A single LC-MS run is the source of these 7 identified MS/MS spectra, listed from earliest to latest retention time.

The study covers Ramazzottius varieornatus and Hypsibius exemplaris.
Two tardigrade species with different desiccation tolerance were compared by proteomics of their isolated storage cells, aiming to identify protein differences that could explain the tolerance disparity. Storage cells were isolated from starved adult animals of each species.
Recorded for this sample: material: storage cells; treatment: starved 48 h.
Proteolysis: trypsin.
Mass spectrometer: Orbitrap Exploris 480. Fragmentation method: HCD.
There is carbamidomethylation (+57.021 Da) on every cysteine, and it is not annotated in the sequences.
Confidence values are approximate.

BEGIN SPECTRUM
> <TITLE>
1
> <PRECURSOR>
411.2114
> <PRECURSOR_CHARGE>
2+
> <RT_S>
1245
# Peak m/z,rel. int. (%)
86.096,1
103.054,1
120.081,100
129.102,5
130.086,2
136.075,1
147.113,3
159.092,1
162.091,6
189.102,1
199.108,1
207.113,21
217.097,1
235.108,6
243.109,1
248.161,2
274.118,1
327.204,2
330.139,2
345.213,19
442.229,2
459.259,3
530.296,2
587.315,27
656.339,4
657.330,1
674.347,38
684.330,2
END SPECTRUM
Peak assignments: {"y1": 147.113, "y2": 248.161, "y3": 345.213, "y4": 459.259, "y5": 530.296, "y6": 587.315, "y7": 674.347, "b2": 235.108, "y1-18": 129.102, "y1-17": 130.086, "y3-18": 327.204, "y4-17": 442.229, "y7-18": 656.339, "b2-18": 217.097, "b3-18": 274.118, "a2": 207.113, "internal PT": 199.108, "internal GAN": 243.109, "internal SGAN": 330.139, "F immonium": 120.081}
Peptide call: FSGANPTK [99%]
Mods: none; Intensity explained: 94%; Residues whose order the peaks leave open: none

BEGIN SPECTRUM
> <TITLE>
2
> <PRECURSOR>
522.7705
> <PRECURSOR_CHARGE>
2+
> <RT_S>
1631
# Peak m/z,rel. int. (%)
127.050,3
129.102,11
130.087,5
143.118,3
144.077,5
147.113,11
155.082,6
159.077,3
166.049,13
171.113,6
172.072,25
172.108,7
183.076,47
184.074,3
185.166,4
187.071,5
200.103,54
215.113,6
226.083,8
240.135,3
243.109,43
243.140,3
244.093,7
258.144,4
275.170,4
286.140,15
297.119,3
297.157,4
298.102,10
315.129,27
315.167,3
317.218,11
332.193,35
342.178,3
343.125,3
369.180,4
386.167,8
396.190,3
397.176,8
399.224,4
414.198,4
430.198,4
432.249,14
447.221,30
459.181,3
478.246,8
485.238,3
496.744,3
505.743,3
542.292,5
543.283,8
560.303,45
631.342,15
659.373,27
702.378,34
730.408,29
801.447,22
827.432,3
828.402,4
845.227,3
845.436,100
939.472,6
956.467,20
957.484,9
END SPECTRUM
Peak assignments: {"y1": 147.113, "y2": 275.170, "y3": 332.193, "y4": 447.221, "y5": 560.303, "y6": 659.373, "y7": 730.408, "y8": 845.436, "b2": 200.103, "b3": 315.129, "b4": 386.167, "b5": 485.238, "y1-18": 129.102, "y1-17": 130.087, "y2-17": 258.144, "y3-17": 315.167, "y4-17": 430.198, "y5-18": 542.292, "y8-18": 827.432, "y8-17": 828.402, "y9-17": 956.467, "y9-18(2+)": 478.246, "b2-17": 183.076, "b3-18": 297.119, "b3-17": 298.102, "a2": 172.108, "internal AV-28": 143.118, "internal DA-28": 159.077, "internal AV": 171.113, "internal DA": 187.071, "internal QD": 244.093, "internal DAV": 286.140, "internal DAVI": 399.224, "internal QDAV": 414.198}
Peptide call: AQDAVIDGQK [99%]
Mods: none; Intensity explained: 66%; Residues whose order the peaks leave open: A1-Q2

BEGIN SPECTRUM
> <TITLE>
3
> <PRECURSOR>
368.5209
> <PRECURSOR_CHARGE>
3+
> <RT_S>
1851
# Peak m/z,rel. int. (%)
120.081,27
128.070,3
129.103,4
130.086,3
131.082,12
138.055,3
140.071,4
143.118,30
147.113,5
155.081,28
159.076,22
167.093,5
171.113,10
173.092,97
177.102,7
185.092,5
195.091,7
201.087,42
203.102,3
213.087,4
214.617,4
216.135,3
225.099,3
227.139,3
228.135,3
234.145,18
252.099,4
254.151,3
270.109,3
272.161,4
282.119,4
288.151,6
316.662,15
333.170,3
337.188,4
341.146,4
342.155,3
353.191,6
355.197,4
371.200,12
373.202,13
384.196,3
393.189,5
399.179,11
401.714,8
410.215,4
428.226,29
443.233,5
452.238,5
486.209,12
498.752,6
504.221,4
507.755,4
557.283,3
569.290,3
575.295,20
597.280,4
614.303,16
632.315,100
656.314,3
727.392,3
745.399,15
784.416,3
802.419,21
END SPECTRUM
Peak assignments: {"y1": 147.113, "y2": 234.145, "y3": 371.200, "y4": 428.226, "y4(2+)": 214.617, "y5": 575.295, "y5(2+)": 288.151, "y6": 632.315, "y6(2+)": 316.662, "y7": 745.399, "y7(2+)": 373.202, "y8": 802.419, "y8(2+)": 401.714, "y9(2+)": 452.238, "b2": 201.087, "y1-18": 129.103, "y1-17": 130.086, "y2-18": 216.135, "y3-18": 353.191, "y3-18(2+)": 177.102, "y4-18": 410.215, "y5-18": 557.283, "y6-18": 614.303, "y7-18": 727.392, "y8-18": 784.416, "y9-18(2+)": 443.233, "y10-18(2+)": 507.755, "b4-18": 341.146, "a2": 173.092, "internal TG-28": 131.082, "internal GL-28": 143.118, "internal TG": 159.076, "internal GL": 171.113, "internal HS": 225.099, "internal GLG": 228.135, "internal TGL-18": 254.151, "internal TGL": 272.161, "internal GHS": 282.119, "internal FGH": 342.155, "internal GFGH": 399.179, "F immonium": 120.081}
Peptide call: AETGLGFGHSK [99%]
Mods: none; Intensity explained: 83%; Residues whose order the peaks leave open: A1-E2

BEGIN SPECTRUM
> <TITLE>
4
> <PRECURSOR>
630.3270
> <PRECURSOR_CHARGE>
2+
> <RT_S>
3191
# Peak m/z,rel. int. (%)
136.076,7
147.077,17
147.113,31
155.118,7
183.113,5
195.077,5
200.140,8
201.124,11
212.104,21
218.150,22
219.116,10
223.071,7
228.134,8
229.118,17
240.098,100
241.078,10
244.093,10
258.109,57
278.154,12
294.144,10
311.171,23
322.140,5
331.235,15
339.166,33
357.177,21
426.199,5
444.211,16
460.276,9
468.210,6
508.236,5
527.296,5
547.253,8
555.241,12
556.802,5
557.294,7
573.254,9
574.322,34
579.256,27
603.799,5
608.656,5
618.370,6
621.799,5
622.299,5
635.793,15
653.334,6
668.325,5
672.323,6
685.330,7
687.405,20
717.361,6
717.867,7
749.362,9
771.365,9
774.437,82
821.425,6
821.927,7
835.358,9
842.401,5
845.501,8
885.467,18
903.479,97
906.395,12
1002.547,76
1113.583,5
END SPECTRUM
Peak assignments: {"y1": 147.113, "y2": 218.150, "y3": 331.235, "y4": 460.276, "y5": 574.322, "y6": 687.405, "y7": 774.437, "y8": 903.479, "y9": 1002.547, "b2": 258.109, "b3": 357.177, "b5": 573.254, "y2-18": 200.140, "y2-17": 201.124, "y5-17": 557.294, "y8-18": 885.467, "y10-17": 1113.583, "y10-18(2+)": 556.802, "b2-18": 240.098, "b3-18": 339.166, "b4-18": 468.210, "b5-18": 555.241, "b6-18": 668.325, "internal QV": 228.134, "internal VE": 229.118, "internal NE": 244.093, "internal QVES": 444.211}
Peptide call: EQVESINEIAK [99%]
Mods: none; Intensity explained: 69%; Residues whose order the peaks leave open: E1-Q2

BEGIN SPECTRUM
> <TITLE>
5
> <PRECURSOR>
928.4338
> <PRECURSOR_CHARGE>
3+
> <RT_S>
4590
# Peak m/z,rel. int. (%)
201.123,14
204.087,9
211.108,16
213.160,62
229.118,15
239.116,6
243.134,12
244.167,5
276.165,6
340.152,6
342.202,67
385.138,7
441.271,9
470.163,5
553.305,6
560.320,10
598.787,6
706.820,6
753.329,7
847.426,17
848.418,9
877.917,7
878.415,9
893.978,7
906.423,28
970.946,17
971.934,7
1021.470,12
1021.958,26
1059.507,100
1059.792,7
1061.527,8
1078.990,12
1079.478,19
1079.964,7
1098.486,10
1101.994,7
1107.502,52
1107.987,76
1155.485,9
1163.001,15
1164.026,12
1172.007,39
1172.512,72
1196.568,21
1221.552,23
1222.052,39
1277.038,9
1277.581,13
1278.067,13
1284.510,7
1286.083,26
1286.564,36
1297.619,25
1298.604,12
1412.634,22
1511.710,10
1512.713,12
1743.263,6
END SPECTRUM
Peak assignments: {"y2": 276.165, "y5": 560.320, "y8": 847.426, "y10": 1059.507, "y11": 1196.568, "y11(2+)": 598.787, "y12": 1297.619, "y13": 1412.634, "y13(2+)": 706.820, "y14": 1511.710, "y16(2+)": 877.917, "y17(2+)": 906.423, "y18(2+)": 970.946, "y19(2+)": 1021.470, "y20(2+)": 1078.990, "y21(2+)": 1107.502, "y22(2+)": 1172.007, "y23(2+)": 1221.552, "y24(2+)": 1286.083, "b2": 213.160, "b3": 342.202, "b4": 441.271, "y21-18(2+)": 1098.486, "y22-18(2+)": 1163.001, "y24-18(2+)": 1277.038, "internal EV-28": 201.123, "internal EV-18": 211.108, "internal EV": 229.118, "internal TH": 239.116, "internal IE": 243.134, "y16(2+) isotope": 878.415, "y22(2+) isotope": 1172.512, "y23(2+) isotope": 1222.052, "y14 isotope": 1512.713}
Peptide call: VIEVEGDTEGGWVDTHPDGTEGNLTR [99%]
Mods: none; Intensity explained: 71%; Residues whose order the peaks leave open: V1-I2, G11-W12, P17-D18, G19-E21, G22-L24, T25-R26

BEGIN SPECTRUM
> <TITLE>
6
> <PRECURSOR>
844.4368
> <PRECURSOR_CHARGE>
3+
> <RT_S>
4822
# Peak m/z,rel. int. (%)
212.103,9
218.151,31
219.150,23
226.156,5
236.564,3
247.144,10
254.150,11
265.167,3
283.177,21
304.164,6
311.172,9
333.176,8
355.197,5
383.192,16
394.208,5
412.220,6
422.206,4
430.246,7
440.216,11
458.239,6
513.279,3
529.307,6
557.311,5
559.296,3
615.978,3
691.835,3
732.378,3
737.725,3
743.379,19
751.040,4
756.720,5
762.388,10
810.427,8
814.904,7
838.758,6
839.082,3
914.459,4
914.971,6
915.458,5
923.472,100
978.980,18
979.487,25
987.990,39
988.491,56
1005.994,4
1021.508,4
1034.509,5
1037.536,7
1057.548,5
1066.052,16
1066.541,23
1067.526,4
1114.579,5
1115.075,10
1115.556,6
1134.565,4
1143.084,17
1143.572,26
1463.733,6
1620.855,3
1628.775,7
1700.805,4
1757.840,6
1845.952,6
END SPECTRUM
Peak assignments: {"y2": 218.151, "y3": 333.176, "y7(2+)": 412.220, "y9": 1021.508, "y13": 1463.733, "y13(2+)": 732.378, "y15(2+)": 810.427, "y17": 1845.952, "y17(2+)": 923.472, "y18(2+)": 987.990, "y19(2+)": 1037.536, "y20(2+)": 1066.052, "y21(2+)": 1114.579, "y21(3+)": 743.379, "y22(2+)": 1143.084, "y22(3+)": 762.388, "b2": 247.144, "b3": 304.164, "b5": 458.239, "b6": 557.311, "y5-18": 529.307, "y17-18(2+)": 914.459, "y17-17(2+)": 914.971, "y18-18(2+)": 978.980, "y18-17(2+)": 979.487, "y22-17(2+)": 1134.565, "b20-18(2+)": 1034.509, "a2": 219.150, "a5": 430.246, "prec-17(3+)": 838.758, "internal GPG": 212.103, "internal PGV": 254.150, "internal GPGV": 311.172, "internal PGVE": 383.192, "y18(2+) isotope": 988.491, "y21(2+) isotope": 1115.075}
Peptide call: VFGPGVEPEGVQTGRPTEFTIDAK [90%]
Mods: none; Intensity explained: 74%; Residues whose order the peaks leave open: V1-F2, P8-E9, G10-V11, Q12-R15, P16-T17, E18-I21, A23-K24

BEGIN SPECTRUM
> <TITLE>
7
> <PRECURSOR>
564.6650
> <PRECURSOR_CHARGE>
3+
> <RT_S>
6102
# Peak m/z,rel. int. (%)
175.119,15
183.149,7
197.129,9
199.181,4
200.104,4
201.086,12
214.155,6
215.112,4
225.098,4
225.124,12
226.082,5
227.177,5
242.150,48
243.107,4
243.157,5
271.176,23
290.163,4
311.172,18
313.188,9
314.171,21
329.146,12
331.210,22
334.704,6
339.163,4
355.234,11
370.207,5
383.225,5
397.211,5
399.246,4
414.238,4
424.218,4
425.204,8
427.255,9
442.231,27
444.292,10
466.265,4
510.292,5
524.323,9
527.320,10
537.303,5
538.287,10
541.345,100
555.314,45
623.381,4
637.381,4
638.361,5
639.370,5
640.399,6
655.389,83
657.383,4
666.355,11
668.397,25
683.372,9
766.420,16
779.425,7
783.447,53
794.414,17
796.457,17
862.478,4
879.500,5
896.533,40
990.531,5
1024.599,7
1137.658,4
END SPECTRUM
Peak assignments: {"y1": 175.119, "y3": 331.210, "y4": 444.292, "y5": 541.345, "y5(2+)": 271.176, "y6": 655.389, "y7": 783.447, "y8": 896.533, "y9": 1024.599, "b2": 242.150, "b3": 313.188, "b4": 442.231, "b5": 555.314, "b6": 668.397, "b7": 796.457, "y5-17": 524.323, "y6-17": 638.361, "y7-17": 766.420, "y8-17": 879.500, "b2-17": 225.124, "b4-18": 424.218, "b4-17": 425.204, "b5-18": 537.303, "b5-17": 538.287, "b7-17": 779.425, "a2": 214.155, "a4": 414.238, "a5": 527.320, "a6": 640.399, "internal LL-28": 199.181, "internal QA": 200.104, "internal AE": 201.086, "internal LL": 227.177, "internal QN": 243.107, "internal AEL": 314.171, "internal QAE": 329.146, "internal LLQ": 355.234, "internal QLQ": 370.207, "internal AELL": 427.255}
Peptide call: IQAELLQLQNPLGVR [99%]
Mods: none; Intensity explained: 82%; Residues whose order the peaks leave open: I1-Q2, G13-V14